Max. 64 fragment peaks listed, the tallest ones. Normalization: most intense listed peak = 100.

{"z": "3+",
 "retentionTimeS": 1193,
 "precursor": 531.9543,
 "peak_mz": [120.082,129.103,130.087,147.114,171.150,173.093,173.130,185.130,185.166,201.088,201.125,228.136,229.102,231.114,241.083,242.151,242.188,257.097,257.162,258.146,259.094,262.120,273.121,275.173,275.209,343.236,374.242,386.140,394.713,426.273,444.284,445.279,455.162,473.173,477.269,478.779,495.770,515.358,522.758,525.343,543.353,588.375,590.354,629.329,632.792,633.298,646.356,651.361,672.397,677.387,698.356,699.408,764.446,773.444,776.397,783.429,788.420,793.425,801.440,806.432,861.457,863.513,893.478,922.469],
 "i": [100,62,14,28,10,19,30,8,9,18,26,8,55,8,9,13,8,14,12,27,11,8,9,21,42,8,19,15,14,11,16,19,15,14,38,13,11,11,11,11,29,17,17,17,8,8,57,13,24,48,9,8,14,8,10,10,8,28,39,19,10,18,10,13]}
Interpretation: KITTVEEFNSAVQK
Chance of being right: 99%
Mass error: +0.1 ppm; Cleavages seen: 11 of 13; From protein: Probable periplasmic serine endoprotease DegP-like (degP, Q1Q2D9); Species: Kuenenia stuttgartiensis; Residues whose order the peaks leave open: K1-I2, N9-S10
Annotation: imm(F) at 120.082; y1-H2O at 129.103; y1-NH3 at 130.087; y1 at 147.114; int. TV-CO at 173.130; int. TV at 201.125; int. VQ at 228.136; int. EE-H2O at 241.083; b2 at 242.188; y2-H2O at 257.162; y2-NH3 at 258.146; int. EE at 259.094; int. FN at 262.120; int. NSA at 273.121; y2 at 275.173; b3 at 343.236; y3 at 374.242; b4-H2O at 426.273; b4 at 444.284; y4 at 445.279; a5 at 515.358; b5-H2O at 525.343; b5 at 543.353; y6-NH3 at 629.329; y6 at 646.356; b6 at 672.397; a7 at 773.444; y7-NH3 at 776.397; b7-H2O at 783.429; y7 at 793.425; b7 at 801.440; y8 at 922.469

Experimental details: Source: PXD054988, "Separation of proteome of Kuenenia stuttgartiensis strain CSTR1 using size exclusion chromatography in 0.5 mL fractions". Taxon: Candidatus Kuenenia stuttgartensis. Recorded for this sample: run type: fraction series; strain: CSTR1; material: cell extract; extract: size exclusion fraction F17 (0.5 mL); fraction: F17. Proteins were cut into peptides with trypsin. Instrument = Orbitrap Fusion; fragmentation = HCD.